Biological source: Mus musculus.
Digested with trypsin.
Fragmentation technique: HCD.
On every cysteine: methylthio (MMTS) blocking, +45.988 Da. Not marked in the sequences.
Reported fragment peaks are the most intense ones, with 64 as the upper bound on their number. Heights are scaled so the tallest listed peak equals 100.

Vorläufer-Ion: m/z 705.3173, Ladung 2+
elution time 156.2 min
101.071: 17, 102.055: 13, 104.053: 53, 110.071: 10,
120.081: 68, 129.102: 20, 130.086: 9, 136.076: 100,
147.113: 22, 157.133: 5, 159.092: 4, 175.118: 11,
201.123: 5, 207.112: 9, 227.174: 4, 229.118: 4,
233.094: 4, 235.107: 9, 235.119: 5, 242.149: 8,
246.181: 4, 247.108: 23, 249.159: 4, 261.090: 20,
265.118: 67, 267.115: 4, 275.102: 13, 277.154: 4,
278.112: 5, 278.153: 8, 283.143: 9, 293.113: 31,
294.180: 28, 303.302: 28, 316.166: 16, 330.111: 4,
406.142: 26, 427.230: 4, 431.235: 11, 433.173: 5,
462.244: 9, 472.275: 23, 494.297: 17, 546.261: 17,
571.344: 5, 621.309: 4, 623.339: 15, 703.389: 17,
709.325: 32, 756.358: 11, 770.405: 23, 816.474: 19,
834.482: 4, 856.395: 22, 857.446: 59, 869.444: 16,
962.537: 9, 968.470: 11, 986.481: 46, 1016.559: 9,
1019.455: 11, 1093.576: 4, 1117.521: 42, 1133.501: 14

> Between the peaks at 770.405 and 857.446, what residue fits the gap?
Peak-to-peak difference 87.041; matches serine (S), residue mass 87.032.

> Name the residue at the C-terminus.
The residue is lysine (K).

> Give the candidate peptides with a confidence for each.
EYMESFESIFK (0.99)

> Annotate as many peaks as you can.
102.055 = a1; 104.053 = imm(M); 120.081 = imm(F); 129.102 = y1-H2O; 130.086 = y1-NH3; 136.076 = imm(Y); 147.113 = y1; 201.123 = internal SI; 207.112 = internal SF-CO; 233.094 = internal ME-CO; 235.107 = internal SF; 261.090 = internal ME; 265.118 = a2; 275.102 = b2-H2O; 277.154 = y2-NH3; 293.113 = b2; 294.180 = y2; 406.142 = b3-H2O; 494.297 = y4; 623.339 = y5; 770.405 = y6; 857.446 = y7; 968.470 = y8-H2O; 986.481 = y8; 1117.521 = y9
Likely interfering peptide: HPNILQLYNYFYDQQR/3 at m/z 704.68, with 175.118 = y1; 235.119 = b2; 431.235 = y3; 462.244 = b4; 546.261 = y4; 703.389 = b6; 709.325 = y5; 816.474 = b7; 856.395 = y6; 1019.455 = y7; 1093.576 = b9; 1133.501 = y8